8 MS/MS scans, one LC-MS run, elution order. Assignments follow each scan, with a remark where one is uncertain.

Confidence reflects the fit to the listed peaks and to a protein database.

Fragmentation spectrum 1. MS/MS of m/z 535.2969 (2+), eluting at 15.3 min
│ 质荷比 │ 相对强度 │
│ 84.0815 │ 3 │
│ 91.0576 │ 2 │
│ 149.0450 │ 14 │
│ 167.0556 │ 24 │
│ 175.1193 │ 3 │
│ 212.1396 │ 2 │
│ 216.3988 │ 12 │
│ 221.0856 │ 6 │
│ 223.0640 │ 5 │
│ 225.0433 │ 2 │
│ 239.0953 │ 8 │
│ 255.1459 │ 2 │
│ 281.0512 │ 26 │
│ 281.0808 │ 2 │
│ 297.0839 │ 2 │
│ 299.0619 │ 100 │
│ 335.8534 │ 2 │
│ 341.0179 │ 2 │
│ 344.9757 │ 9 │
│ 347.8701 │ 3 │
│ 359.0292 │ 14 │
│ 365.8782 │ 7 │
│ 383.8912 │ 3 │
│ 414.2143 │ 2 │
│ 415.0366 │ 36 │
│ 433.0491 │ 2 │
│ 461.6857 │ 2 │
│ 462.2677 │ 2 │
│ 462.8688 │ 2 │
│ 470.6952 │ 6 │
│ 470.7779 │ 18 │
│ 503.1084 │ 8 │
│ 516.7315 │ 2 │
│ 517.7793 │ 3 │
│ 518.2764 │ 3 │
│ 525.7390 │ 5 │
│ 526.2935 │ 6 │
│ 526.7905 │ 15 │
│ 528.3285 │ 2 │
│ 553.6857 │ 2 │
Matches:
- EQRQKQPR | 0.50
Measured neutral mass: 1068.579 Da
Peaks accounted for:
- 470.7779: y(7)++
- 526.7905: prec-NH3++
- 526.2935: prec-H2O++
- 84.0815: imm(K-NH3)
- 175.1193: y(1)
- 255.1459: y(2)-NH3
- 462.2677: y(7)-NH3++
- 414.2143: b(3)
- 528.3285: y(4)

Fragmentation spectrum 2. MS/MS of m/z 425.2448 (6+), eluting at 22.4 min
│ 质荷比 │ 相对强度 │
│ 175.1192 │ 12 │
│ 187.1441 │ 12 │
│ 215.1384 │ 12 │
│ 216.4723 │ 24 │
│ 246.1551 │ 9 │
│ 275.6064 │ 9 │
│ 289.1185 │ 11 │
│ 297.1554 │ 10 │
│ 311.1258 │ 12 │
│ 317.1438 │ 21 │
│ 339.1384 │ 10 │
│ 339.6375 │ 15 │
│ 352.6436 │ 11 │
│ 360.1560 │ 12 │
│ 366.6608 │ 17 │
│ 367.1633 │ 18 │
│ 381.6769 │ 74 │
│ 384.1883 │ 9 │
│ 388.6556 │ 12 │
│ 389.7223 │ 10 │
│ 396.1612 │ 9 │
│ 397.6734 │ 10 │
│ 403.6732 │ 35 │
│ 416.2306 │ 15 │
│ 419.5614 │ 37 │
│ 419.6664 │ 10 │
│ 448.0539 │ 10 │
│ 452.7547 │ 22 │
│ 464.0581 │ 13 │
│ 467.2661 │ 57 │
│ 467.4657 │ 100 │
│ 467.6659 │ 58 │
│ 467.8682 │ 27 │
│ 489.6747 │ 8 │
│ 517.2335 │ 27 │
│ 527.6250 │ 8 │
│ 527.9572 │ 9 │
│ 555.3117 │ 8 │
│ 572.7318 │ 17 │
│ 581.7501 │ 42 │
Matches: none found
Measured neutral mass: 2545.425 Da

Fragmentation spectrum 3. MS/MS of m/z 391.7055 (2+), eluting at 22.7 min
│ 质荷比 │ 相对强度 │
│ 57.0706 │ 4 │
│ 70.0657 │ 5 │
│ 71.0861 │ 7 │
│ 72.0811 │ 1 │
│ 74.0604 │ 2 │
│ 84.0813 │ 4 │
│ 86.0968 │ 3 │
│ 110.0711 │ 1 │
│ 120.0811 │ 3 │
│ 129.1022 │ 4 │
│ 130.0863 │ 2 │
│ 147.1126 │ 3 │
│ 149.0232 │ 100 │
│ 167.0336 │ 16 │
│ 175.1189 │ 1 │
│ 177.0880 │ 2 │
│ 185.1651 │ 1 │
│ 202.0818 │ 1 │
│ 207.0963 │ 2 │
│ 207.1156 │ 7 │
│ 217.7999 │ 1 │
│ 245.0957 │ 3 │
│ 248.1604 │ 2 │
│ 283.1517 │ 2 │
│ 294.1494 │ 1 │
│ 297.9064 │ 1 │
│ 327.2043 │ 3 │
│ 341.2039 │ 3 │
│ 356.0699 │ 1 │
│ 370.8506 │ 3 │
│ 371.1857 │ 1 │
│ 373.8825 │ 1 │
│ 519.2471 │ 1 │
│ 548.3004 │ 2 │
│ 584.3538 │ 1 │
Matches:
- SFSNVTK | 0.65
Measured neutral mass: 781.396 Da
Peaks accounted for:
- 207.1156: a(2)
- 129.1022: y(1)-H2O
- 84.0813: imm(K-NH3)
- 120.0811: imm(F)
- 147.1126: y(1)
- 548.3004: y(5)
- 130.0863: y(1)-NH3
- 74.0604: imm(T)
- 248.1604: y(2)
- 294.1494: a(3)
- 72.0811: imm(V)

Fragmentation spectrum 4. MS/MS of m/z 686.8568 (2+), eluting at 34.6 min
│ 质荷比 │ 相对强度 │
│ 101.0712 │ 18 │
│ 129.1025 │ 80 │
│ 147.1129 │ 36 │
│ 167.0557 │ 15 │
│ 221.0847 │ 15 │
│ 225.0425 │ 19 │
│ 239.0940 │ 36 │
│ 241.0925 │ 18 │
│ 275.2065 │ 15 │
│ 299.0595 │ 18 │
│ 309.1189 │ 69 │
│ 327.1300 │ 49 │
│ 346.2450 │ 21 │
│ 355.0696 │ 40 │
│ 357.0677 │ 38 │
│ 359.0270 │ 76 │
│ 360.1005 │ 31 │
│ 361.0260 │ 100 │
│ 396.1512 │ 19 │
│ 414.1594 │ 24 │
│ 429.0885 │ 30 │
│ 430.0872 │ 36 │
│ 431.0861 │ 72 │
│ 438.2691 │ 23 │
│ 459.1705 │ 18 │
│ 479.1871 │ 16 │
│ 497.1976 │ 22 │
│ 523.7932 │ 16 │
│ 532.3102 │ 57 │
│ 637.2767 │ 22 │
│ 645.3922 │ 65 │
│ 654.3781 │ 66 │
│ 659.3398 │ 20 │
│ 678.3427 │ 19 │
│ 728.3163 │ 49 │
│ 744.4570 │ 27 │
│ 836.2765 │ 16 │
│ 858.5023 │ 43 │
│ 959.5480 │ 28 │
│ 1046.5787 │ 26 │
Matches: unidentified
Measured neutral mass: 1371.699 Da

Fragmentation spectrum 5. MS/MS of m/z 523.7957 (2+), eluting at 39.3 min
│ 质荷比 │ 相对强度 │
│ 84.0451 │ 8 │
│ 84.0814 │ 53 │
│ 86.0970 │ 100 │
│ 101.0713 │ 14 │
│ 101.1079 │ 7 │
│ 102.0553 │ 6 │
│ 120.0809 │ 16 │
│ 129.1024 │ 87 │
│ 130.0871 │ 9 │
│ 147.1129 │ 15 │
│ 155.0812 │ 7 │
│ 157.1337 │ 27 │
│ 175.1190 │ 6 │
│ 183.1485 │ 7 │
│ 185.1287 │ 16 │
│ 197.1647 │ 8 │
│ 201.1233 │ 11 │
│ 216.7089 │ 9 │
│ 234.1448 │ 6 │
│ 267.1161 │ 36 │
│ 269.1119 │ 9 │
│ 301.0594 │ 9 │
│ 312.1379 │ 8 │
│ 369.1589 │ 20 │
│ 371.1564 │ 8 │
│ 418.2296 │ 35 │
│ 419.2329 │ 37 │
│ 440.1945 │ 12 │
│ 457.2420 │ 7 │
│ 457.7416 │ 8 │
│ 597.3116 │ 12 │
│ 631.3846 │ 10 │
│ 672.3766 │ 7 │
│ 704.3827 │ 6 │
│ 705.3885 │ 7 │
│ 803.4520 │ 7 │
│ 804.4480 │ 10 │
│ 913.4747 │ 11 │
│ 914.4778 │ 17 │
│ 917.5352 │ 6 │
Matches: no reliable match
Measured neutral mass: 1045.577 Da

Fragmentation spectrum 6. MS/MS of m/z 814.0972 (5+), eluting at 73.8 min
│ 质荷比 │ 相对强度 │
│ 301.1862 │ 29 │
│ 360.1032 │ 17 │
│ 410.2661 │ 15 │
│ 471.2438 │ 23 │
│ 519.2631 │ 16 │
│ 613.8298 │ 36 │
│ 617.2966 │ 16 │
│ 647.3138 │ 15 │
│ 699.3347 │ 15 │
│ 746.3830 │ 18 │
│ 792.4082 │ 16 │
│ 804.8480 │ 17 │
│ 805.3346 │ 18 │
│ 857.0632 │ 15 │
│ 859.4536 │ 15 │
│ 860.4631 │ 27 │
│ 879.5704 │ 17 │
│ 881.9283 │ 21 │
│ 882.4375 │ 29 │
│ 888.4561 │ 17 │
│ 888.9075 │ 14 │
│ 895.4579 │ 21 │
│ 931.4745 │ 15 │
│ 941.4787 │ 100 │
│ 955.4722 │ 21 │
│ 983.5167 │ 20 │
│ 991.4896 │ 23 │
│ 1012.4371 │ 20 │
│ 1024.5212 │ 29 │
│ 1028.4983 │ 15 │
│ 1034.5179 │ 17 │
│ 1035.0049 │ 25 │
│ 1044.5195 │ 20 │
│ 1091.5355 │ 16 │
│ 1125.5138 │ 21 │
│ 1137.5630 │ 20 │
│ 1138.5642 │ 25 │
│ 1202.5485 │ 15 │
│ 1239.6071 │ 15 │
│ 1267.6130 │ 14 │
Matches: unknown
Measured neutral mass: 4065.450 Da

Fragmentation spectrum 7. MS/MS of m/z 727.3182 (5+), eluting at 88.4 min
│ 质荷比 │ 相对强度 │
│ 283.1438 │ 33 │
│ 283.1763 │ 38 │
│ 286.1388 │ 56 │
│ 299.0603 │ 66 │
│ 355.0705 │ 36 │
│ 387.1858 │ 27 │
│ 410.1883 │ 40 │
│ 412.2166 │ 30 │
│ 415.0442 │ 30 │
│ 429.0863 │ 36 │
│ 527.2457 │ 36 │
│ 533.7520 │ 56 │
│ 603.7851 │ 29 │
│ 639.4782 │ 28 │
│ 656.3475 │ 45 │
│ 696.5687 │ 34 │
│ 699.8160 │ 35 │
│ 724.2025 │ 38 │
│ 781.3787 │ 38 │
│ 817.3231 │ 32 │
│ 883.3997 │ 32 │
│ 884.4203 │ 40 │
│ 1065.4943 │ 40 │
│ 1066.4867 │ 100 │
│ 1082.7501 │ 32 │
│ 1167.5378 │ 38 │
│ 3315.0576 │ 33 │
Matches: no reliable match
Measured neutral mass: 3631.555 Da

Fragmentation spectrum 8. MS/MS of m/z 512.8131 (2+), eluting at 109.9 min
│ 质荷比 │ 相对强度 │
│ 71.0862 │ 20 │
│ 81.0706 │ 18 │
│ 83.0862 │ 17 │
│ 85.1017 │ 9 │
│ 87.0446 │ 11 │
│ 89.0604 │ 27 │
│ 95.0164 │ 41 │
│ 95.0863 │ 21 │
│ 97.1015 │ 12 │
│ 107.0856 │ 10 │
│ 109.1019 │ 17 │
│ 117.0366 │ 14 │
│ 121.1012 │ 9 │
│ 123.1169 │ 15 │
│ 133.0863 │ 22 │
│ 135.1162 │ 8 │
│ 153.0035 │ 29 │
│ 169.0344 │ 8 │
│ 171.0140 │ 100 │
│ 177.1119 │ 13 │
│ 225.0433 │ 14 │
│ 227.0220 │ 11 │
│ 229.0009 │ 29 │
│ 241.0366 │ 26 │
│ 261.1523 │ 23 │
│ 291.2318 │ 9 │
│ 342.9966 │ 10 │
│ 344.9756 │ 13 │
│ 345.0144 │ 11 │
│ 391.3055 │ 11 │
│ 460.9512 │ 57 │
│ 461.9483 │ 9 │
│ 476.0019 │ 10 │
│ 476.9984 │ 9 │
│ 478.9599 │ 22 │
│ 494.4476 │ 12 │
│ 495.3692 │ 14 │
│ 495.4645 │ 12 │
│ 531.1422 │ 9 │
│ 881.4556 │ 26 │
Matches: unassigned
Measured neutral mass: 1023.612 Da

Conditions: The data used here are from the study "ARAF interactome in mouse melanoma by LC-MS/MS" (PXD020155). In terms of species, the sample is from Mus musculus. The proteins had been digested by trypsin. How were the spectra acquired? On Q Exactive HF-X, using HCD.